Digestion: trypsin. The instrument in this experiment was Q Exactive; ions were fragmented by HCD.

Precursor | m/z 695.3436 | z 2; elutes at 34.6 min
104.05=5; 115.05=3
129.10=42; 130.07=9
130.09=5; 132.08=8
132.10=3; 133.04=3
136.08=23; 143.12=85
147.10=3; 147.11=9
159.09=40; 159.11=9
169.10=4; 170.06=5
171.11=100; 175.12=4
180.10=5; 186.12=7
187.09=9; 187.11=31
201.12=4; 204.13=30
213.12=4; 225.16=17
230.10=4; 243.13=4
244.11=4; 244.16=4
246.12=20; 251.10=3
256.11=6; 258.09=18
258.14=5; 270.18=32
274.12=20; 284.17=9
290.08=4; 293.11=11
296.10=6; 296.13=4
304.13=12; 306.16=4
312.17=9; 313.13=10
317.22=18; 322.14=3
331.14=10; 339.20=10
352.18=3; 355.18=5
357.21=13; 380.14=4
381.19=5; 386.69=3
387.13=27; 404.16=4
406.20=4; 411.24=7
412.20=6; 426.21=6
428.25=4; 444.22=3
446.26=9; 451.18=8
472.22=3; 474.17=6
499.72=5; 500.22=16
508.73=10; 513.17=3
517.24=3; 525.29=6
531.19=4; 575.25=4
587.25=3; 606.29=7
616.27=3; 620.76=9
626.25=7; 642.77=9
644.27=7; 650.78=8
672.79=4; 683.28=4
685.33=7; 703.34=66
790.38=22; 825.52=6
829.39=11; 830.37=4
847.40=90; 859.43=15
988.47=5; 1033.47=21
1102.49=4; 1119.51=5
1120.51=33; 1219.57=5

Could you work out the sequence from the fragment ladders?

For precursor m/z 695.3436 and charge 2+: neutral mass 1388.673 Da.

y ions in order from the C-terminus, measured from water plus a proton (19.018):
y1 147.11: +128.09 = K
y2 204.13: +57.02 = G
y3 317.22: +113.09 = L/I
y4 446.26: +129.04 = E
y5 606.29: +160.03 = C(+57.02)
y6 703.34: +97.05 = P
y7 790.38: +87.04 = S
y8 847.40: +57.02 = G
y9 1033.47: +186.07 = W
y10 1120.51: +87.04 = S
y11 1219.57: +99.06 = V
From the last y ion to the intact peptide (MH+): 170.11 = a gap, perhaps A + V, or G + L/I

The b series is read from the N-terminus and starts from a proton (1.007):
b2 171.11: +170.10 = a gap, perhaps A + V, or G + L/I
b3 270.18: +99.07 = V
b4 357.21: +87.03 = S

The steps fix [170.10]VSWGSPC(+57.02)ELGK, where a mass stands for residues that they leave open. Each L may be isoleucine.

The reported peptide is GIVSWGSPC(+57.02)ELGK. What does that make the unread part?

- GI: calculated 170.106, observed 170.10
Its calculated mass is 1388.676 Da, and the precursor gives 1388.673.

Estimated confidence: confident, 99%
Interpreted peaks: [(171.11, "b2"), (847.40, "y8"), (143.12, "a2"), (703.34, "y6"), (129.10, "y1-H2O"), (159.09, "immonium W"), (1120.51, "y10"), (270.18, "b3"), (187.11, "y2-NH3"), (204.13, "y2"), (387.13, "internal-PC(+57.02)E"), (790.38, "y7"), (1033.47, "y9"), (246.12, "internal-SW-CO"), (274.12, "internal-SW"), (258.09, "internal-PC(+57.02)"), (317.22, "y3"), (500.22, "internal-PC(+57.02)EL"), (357.21, "b4"), (829.39, "y8-H2O"), (331.14, "internal-SWG"), (508.73, "y9-NH3++"), (313.13, "internal-SWG-H2O"), (339.20, "b4-H2O"), (147.11, "y1"), (446.26, "y4"), (606.29, "y5"), (186.12, "y2-H2O"), (685.33, "y6-H2O"), (474.17, "internal-SPC(+57.02)E"), (525.29, "b5-H2O"), (256.11, "internal-SW-H2O"), (130.09, "y1-NH3"), (1219.57, "y11"), (290.08, "internal-C(+57.02)E"), (428.25, "y4-H2O"), (830.37, "y8-NH3"), (244.11, "internal-WG"), (230.10, "internal-PC(+57.02)-CO"), (243.13, "internal-EL"), (352.18, "y6++"), (517.24, "y9++"), (386.69, "y7-H2O++"), (133.04, "immonium C(cam)")]